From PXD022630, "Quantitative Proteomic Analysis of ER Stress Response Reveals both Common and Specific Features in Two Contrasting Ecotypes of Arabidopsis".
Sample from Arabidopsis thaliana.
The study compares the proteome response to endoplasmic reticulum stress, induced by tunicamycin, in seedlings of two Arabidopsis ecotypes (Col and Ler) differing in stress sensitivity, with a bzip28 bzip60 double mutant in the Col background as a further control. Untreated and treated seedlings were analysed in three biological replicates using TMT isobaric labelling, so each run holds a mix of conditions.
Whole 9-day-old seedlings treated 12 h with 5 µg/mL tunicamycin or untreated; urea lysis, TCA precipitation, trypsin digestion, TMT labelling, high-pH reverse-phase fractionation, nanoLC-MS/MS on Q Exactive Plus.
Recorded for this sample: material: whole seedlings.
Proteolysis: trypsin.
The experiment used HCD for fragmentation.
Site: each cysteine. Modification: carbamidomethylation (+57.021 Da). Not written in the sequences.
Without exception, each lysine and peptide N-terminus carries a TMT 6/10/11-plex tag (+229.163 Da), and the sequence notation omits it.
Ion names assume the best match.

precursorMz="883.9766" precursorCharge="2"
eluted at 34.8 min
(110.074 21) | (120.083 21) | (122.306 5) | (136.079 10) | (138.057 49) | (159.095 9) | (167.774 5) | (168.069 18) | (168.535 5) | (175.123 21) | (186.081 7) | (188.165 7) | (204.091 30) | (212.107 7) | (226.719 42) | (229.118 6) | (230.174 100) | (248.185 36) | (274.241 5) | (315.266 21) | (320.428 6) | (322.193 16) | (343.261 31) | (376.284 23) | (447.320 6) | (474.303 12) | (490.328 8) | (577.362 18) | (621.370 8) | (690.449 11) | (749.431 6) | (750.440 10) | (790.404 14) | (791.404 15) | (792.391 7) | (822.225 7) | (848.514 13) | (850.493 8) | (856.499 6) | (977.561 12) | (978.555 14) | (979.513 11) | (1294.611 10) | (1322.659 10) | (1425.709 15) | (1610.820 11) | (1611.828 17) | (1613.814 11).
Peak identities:
175.123 → y1 +R
322.193 → y2 +F
790.404 → y6
343.261 → b1 +L
474.303 → b2 +M
621.370 → b3 +F
749.431 → b4 +Q
848.514 → b5 +V
977.561 → b6 +E
315.266 → a1
120.083 → imm(F)
230.174 → cleaved tag
978.555 → b6 M+1
Leading candidate: LMFQVEPNQEFR
ID confidence: near certain, 99%
Modifications: only the fixed ones | Calculated monoisotopic mass: 1765.9024 Da | Mass error: +20.5 ppm | Cleavages seen: 8 of 11 | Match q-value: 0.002 | Precursor neutral mass: 1765.939 Da | Residues the ladder does not order: P7-E10